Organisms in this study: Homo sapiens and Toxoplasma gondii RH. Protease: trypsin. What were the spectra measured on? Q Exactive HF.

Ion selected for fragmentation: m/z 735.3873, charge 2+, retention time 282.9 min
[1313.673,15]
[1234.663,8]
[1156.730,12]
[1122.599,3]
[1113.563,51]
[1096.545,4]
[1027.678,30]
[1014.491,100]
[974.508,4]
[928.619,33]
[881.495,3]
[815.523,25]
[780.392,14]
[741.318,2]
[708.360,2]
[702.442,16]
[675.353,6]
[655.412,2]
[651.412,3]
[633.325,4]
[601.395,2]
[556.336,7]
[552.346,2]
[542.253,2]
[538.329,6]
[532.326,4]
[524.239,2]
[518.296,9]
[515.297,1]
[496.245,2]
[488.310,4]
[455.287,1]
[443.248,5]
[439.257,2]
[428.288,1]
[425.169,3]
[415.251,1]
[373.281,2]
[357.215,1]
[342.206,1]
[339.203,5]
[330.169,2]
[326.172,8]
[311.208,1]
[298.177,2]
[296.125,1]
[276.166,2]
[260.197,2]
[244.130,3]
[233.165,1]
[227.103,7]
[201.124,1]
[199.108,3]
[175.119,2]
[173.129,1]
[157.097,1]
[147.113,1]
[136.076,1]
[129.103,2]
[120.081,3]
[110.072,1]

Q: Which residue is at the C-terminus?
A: R, that is, arginine.

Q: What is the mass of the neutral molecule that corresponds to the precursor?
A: 1468.760 Da; that is (m/z − 1.00728) times 2.

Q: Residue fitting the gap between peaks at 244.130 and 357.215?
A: The gap is 113.085, which matches leucine or isoleucine (L/I), residue mass 113.084.

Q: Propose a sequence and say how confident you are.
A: {"GVSLVSFFDLETR": "secure"}

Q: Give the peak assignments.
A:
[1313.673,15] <y11>
[1234.663,8] <unassigned>
[1156.730,12] <unassigned>
[1122.599,3] <unassigned>
[1113.563,51] <y9>
[1096.545,4] <y9-NH3>
[1027.678,30] <unassigned>
[1014.491,100] <y8>
[974.508,4] <unassigned>
[928.619,33] <unassigned>
[881.495,3] <unassigned>
[815.523,25] <unassigned>
[780.392,14] <y6>
[741.318,2] <unassigned>
[708.360,2] <unassigned>
[702.442,16] <unassigned>
[675.353,6] <unassigned>
[655.412,2] <unassigned>
[651.412,3] <unassigned>
[633.325,4] <y5>
[601.395,2] <unassigned>
[556.336,7] <unassigned>
[552.346,2] <unassigned>
[542.253,2] <unassigned>
[538.329,6] <unassigned>
[532.326,4] <unassigned>
[524.239,2] <unassigned>
[518.296,9] <y4>
[515.297,1] <unassigned>
[496.245,2] <unassigned>
[488.310,4] <unassigned>
[455.287,1] <unassigned>
[443.248,5] <unassigned>
[439.257,2] <unassigned>
[428.288,1] <unassigned>
[425.169,3] <unassigned>
[415.251,1] <unassigned>
[373.281,2] <unassigned>
[357.215,1] <b4>
[342.206,1] <unassigned>
[339.203,5] <b4-H2O>
[330.169,2] <unassigned>
[326.172,8] <unassigned>
[311.208,1] <unassigned>
[298.177,2] <unassigned>
[296.125,1] <unassigned>
[276.166,2] <y2>
[260.197,2] <unassigned>
[244.130,3] <b3>
[233.165,1] <unassigned>
[227.103,7] <unassigned>
[201.124,1] <SL internal>
[199.108,3] <unassigned>
[175.119,2] <y1>
[173.129,1] <SL-CO internal>
[157.097,1] <b2>
[147.113,1] <unassigned>
[136.076,1] <unassigned>
[129.103,2] <a2>
[120.081,3] <F immonium>
[110.072,1] <unassigned>
Apparently also in the isolation window: ESPEVLLTLDILK [z=2] - 147.113 y1 | 260.197 y2 | 373.281 y3 | 488.310 y4 | 601.395 y5 | 702.442 y6 | 815.523 y7 | 1027.678 y9 | 1156.730 y10